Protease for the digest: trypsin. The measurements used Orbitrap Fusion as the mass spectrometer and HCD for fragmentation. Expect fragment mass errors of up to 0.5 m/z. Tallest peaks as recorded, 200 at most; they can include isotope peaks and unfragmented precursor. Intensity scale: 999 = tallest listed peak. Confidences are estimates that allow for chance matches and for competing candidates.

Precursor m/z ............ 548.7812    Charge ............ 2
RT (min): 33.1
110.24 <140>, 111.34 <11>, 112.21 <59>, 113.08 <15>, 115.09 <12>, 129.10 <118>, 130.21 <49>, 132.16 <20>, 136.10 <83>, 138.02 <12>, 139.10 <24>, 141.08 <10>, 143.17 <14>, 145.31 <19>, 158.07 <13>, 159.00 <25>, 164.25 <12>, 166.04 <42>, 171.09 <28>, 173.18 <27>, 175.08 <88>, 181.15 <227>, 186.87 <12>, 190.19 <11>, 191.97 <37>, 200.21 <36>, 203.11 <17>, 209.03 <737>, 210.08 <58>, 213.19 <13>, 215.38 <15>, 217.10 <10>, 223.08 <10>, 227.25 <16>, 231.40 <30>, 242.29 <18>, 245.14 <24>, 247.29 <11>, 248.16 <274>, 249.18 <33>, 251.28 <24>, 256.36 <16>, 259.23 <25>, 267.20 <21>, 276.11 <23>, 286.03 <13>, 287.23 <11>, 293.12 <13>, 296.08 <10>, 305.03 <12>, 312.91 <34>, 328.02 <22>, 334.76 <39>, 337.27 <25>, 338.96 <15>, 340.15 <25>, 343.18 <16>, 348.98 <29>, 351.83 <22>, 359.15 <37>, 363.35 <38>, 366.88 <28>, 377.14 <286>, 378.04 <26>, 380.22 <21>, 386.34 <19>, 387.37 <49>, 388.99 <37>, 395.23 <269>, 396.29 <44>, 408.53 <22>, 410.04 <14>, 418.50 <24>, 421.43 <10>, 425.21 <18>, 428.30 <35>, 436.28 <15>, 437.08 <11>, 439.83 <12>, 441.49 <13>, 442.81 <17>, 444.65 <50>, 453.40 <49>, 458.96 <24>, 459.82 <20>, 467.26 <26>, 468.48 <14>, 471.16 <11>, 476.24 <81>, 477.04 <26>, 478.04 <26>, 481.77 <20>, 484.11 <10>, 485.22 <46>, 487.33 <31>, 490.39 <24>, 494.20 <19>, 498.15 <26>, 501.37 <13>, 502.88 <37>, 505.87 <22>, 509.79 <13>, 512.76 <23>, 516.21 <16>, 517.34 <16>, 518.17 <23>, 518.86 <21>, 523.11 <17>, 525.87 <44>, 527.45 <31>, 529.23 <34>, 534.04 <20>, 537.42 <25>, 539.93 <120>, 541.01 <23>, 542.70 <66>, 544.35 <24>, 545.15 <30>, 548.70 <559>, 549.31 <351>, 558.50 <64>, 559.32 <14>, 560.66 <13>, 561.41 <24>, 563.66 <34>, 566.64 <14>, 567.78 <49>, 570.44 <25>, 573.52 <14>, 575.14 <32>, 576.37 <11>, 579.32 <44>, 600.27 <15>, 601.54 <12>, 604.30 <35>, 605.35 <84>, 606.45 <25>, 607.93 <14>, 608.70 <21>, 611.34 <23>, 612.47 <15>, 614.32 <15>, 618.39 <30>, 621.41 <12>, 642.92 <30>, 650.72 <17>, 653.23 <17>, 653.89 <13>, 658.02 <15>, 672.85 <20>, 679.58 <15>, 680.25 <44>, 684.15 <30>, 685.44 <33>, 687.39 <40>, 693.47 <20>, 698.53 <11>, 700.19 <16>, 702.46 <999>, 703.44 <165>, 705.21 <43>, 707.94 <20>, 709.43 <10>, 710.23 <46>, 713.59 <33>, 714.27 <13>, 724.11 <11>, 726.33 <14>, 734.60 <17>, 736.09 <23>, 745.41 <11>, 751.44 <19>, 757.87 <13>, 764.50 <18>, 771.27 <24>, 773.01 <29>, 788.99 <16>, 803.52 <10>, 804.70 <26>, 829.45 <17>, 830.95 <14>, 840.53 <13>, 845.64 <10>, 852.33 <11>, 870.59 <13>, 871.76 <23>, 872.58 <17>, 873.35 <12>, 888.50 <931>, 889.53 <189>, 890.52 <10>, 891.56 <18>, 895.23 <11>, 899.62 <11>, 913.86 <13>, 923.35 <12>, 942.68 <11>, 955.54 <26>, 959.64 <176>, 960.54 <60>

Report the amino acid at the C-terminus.
R, that is, arginine.

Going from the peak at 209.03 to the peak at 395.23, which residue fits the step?
Spacing 186.20 -> tryptophan (W), residue mass 186.08.

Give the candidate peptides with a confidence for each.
{"HAWPEISTR": "99%"}

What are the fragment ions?
702.46 y6, 888.50 y7, 209.03 b2, 377.14 b3-H2O, 395.23 b3, 181.15 a2, 889.53 y7+i, 959.64 y8, 703.44 y6+i, 539.93 precursor-H2O^2, 175.08 y1, 605.35 y5, 476.24 y4, 960.54 y8+i, 396.29 b3+i, 363.35 y3, 378.04 b3-H2O+i, 606.45 y5+i, 276.11 y2

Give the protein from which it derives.
Putrescine-binding periplasmic protein (KEC54_22605, A0AAX3WF48), residues 108 to 116 (other genes whose proteins hold it: 1).

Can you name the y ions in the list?
y1, y2, y3, y4, y5, y6, y7 and y8.